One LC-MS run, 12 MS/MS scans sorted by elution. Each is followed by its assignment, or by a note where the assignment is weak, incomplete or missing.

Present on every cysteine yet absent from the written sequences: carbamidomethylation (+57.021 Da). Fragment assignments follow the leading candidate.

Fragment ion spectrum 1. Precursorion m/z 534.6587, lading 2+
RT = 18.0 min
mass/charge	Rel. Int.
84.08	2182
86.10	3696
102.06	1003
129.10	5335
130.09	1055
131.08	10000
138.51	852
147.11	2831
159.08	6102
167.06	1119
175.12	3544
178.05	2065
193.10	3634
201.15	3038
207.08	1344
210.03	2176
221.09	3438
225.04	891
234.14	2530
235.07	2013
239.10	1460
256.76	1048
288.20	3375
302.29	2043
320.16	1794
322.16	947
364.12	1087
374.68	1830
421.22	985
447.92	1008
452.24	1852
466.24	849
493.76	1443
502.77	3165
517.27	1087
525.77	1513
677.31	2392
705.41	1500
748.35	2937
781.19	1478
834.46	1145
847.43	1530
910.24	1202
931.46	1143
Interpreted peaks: none made
Putative IDs: no reliable match

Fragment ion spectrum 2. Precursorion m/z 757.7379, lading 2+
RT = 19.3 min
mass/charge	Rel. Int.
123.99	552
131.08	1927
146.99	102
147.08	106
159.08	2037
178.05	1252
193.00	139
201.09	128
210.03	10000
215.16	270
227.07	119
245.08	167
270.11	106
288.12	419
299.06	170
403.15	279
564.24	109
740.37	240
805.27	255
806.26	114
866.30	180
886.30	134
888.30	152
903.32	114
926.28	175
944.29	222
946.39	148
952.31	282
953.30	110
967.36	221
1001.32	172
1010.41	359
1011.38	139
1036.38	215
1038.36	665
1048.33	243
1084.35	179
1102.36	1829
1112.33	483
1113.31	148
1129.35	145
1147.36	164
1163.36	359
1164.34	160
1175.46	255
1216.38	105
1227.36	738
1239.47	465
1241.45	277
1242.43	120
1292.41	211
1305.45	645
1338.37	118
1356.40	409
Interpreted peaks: none made
Putative IDs: none found

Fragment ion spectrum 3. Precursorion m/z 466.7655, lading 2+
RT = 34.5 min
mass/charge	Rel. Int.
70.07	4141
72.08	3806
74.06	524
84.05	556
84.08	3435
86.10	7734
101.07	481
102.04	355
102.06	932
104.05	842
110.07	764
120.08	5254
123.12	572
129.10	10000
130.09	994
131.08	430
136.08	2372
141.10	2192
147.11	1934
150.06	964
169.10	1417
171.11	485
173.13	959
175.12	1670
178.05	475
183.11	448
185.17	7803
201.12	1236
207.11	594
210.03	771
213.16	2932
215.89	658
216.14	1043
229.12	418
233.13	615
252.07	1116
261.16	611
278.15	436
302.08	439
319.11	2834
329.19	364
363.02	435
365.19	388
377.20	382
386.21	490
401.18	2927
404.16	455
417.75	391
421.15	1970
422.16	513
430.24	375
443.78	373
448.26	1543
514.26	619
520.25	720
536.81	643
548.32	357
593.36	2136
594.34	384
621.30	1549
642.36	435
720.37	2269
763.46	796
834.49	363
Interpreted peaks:
ion	m/z
y1+	147.11
y2+	261.16
y4+	520.25
y5+	621.30
y6+	720.37
b2+	213.16
y1-H2O+	129.10
y1-NH3+	130.09
y3-NH3+	404.16
a2+	185.17
immonium V	72.08
immonium T	74.06
immonium K-NH3	84.08
immonium L/I	86.10
Putative IDs:
#1 LVVTVCNK | 0.80

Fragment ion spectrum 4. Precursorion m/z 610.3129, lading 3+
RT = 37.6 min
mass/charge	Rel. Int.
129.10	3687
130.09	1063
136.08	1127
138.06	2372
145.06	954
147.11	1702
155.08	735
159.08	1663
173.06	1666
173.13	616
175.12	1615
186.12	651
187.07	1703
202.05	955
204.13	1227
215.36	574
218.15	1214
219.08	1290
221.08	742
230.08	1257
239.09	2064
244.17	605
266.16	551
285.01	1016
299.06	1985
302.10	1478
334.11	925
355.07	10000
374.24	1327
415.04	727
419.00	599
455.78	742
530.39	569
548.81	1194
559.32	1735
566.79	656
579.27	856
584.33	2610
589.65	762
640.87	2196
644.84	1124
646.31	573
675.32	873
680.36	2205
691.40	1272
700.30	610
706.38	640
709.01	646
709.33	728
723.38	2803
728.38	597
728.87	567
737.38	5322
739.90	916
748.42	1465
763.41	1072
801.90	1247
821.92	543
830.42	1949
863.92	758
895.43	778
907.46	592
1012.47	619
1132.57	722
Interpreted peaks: none made
Putative IDs: none found

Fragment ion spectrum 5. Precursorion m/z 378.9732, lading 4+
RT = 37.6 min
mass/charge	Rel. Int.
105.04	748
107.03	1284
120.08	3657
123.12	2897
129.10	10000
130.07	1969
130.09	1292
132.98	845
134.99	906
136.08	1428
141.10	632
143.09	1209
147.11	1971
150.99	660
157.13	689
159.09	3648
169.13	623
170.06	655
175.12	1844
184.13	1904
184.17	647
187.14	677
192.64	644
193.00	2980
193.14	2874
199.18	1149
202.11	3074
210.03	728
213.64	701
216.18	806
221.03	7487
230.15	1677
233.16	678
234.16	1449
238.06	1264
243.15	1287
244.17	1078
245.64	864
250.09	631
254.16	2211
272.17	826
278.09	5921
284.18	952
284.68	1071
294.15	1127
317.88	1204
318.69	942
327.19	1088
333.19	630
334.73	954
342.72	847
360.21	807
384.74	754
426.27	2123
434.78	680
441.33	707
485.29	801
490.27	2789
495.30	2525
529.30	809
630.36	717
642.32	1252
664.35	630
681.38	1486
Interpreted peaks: none made
Putative IDs: none found

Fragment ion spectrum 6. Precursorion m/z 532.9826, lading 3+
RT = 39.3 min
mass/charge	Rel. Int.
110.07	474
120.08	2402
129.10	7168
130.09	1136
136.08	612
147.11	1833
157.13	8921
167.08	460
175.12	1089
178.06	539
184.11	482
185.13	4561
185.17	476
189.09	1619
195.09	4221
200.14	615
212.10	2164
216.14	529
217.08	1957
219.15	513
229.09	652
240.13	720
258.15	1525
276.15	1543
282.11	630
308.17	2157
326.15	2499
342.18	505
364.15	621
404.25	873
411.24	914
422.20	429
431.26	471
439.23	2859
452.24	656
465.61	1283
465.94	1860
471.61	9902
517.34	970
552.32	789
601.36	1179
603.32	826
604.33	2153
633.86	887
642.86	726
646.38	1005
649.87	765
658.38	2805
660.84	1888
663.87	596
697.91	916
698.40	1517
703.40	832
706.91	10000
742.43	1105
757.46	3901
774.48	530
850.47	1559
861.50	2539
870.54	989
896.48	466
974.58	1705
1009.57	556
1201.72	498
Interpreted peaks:
ion	m/z
y1+	147.11
y2+	276.15
y3+	404.25
y4+	517.34
y5+	646.38
y6+	774.48
y7+	861.50
y7++	431.26
y8+	974.58
y10+	1201.72
y10++	601.36
y11++	658.38
y12++	706.91
y12+++	471.61
y13++	742.43
b2+	185.13
y1-H2O+	129.10
y1-NH3+	130.09
y2-H2O+	258.15
y11-NH3++	649.87
y12-H2O++	697.91
y12-NH3++	698.40
a2+	157.13
int(PN-CO)	184.11
int(PN)	212.10
int(SK)	216.14
int(NN)	229.09
int(PNN)	326.15
int(NNL)	342.18
int(PNNL)	439.23
int(PNNLI)	552.32
Putative IDs:
#1 LAPNNLISKEIKEK | 0.99

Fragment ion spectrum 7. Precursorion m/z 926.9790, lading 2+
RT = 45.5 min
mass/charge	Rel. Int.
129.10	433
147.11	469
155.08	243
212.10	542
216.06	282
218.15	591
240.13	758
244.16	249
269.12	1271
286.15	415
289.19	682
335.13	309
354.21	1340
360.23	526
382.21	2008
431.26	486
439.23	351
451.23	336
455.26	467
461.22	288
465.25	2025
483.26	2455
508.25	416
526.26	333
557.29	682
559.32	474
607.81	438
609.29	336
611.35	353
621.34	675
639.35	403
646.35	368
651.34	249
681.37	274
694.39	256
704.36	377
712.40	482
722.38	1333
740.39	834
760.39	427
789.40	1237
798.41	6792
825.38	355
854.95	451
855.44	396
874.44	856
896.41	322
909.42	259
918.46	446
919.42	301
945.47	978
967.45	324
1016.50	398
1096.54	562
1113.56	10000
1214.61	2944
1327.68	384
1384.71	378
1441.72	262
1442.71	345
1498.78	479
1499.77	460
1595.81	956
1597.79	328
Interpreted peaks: none made
Putative IDs: no confident match

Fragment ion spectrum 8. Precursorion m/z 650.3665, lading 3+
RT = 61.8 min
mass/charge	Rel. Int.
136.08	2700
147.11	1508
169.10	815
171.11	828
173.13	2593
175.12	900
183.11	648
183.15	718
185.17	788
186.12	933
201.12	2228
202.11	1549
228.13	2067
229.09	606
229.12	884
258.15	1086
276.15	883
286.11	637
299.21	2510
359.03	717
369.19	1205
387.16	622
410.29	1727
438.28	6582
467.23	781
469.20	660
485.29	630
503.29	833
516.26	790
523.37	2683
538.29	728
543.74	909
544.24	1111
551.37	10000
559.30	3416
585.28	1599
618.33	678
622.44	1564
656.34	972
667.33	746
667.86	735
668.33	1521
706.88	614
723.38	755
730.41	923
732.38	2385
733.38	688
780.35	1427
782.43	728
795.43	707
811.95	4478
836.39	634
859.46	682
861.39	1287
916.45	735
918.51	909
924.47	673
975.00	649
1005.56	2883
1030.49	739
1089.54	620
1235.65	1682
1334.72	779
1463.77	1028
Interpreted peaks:
ion	m/z
y1+	147.11
y12++	706.88
y14++	811.95
y17++	918.51
b2+	171.11
b3+	228.13
immonium Y	136.08
Putative IDs:
#1 LGGVPLGSYRDGIEIFKK | 0.75
Apparently also in the isolation window: RAPIIVTGNNVEVTEPLKEYVEK [z=4] - y2+ 276.15, b4+ 438.28, y4+ 538.29, b5+ 551.37, y5+ 667.33, y6+ 795.43, y8+ 1005.56, y10+ 1235.65, y11+ 1334.72, y12+ 1463.77

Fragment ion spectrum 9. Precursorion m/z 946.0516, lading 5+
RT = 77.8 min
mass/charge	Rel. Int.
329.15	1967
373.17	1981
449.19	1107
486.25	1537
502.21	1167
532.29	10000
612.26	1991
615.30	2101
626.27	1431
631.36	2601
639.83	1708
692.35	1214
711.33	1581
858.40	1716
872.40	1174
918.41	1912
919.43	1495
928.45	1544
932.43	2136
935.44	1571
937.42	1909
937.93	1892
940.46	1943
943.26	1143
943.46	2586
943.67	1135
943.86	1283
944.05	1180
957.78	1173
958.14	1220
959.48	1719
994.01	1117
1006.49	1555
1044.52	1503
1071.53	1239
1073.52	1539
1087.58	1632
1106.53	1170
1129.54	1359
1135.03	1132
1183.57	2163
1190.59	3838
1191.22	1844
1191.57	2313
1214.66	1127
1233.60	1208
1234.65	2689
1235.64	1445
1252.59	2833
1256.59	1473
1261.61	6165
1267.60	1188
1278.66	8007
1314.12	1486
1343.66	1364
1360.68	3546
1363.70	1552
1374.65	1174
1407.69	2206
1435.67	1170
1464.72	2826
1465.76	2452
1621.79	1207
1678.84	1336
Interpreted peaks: none made
Putative IDs: unassigned

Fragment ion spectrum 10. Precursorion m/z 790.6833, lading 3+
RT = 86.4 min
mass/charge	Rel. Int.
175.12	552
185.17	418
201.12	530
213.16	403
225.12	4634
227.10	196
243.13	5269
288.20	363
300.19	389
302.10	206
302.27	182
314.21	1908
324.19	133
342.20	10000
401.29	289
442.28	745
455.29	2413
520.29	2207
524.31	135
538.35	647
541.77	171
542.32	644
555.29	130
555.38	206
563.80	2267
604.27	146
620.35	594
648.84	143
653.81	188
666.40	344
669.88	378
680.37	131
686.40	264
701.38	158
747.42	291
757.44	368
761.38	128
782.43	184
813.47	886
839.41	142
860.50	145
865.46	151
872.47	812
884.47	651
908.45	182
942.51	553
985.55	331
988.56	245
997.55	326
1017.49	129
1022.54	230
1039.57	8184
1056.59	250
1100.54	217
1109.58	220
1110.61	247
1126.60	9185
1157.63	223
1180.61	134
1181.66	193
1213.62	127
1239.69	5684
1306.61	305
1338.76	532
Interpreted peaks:
ion	m/z
y1+	175.12
y6+	761.38
y7+	908.45
y10+	1306.61
y10++	653.81
Putative IDs:
#1 FSWNDDADLPDWFVDDEKR | 0.55

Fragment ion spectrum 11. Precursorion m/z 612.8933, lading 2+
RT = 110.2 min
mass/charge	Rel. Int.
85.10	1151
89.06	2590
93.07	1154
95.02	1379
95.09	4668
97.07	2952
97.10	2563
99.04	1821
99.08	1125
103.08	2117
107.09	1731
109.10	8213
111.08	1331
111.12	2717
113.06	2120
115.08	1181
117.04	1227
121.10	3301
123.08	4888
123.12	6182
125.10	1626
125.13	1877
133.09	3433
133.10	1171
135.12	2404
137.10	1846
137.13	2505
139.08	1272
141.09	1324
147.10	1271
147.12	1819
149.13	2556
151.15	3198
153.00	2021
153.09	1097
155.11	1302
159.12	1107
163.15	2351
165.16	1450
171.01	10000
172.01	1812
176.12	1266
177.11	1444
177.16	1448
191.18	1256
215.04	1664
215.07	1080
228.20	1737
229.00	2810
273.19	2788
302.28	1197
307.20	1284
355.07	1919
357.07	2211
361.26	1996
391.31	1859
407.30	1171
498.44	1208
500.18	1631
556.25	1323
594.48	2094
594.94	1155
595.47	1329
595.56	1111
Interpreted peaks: none made
Putative IDs: no reliable match

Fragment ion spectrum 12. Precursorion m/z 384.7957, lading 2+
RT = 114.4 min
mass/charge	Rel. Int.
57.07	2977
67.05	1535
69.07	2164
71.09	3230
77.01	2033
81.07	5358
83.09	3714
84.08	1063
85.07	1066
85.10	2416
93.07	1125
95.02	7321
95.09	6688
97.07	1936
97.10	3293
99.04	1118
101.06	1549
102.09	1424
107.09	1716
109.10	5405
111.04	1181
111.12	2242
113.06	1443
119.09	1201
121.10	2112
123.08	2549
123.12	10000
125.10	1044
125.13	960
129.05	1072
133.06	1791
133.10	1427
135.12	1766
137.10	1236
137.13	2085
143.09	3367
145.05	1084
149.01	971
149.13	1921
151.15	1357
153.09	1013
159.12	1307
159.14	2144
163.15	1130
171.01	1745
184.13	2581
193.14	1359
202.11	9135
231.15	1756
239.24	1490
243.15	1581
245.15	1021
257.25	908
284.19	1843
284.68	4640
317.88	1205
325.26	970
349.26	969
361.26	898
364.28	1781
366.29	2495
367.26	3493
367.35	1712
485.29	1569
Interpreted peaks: none made
Putative IDs: no confident match

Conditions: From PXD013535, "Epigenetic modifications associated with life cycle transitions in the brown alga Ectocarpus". This sample is of Ectocarpus siliculosus origin. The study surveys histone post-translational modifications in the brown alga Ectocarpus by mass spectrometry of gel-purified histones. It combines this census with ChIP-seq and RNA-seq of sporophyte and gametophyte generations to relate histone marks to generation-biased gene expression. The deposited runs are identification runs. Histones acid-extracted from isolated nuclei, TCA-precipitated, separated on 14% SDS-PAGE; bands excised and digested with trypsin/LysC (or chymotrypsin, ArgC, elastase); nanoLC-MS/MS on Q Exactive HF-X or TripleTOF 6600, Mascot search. Experimental condition: strain: Ec32; material: histones from isolated nuclei; extract: acid-extracted histones, SDS-PAGE gel band, protease digest. Digestion was done with trypsin. The peptide ions were fragmented by HCD; the mass spectrometer was Q Exactive HF-X.